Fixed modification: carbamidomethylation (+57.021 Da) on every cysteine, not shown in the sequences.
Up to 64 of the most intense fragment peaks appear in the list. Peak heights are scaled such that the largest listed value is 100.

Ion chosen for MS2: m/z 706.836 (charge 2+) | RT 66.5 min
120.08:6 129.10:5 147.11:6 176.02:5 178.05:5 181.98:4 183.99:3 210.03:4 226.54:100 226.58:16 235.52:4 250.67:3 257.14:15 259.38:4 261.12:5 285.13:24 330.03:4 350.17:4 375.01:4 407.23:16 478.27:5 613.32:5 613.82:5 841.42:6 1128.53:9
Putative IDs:
1) HFTWSEFAPYK	0.99
Modified residues: none
Chemical formula: C70H89N15O17
Theoretical neutral mass: 1411.6561 Da
Share of listed intensity explained: 34%
Backbone bonds with an ion: 5 of 10
Measured neutral mass: 1411.657 Da
Annotated peaks:
120.08 6 imm(F)
129.10 5 y1-H2O
147.11 6 y1
176.02 5 unassigned
178.05 5 unassigned
181.98 4 unassigned
183.99 3 unassigned
210.03 4 unassigned
226.54 100 unassigned
226.58 16 unassigned
235.52 4 unassigned
250.67 3 unassigned
257.14 15 a2
259.38 4 unassigned
261.12 5 unassigned
285.13 24 b2
330.03 4 unassigned
350.17 4 unassigned
375.01 4 unassigned
407.23 16 y3
478.27 5 y4
613.32 5 unassigned
613.82 5 unassigned
841.42 6 y7
1128.53 9 y9

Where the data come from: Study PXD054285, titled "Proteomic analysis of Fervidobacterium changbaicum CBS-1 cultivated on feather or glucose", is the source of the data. The sample was obtained from Fervidobacterium changbaicum. Digestion was done with trypsin. Acquired on Orbitrap Exploris 480.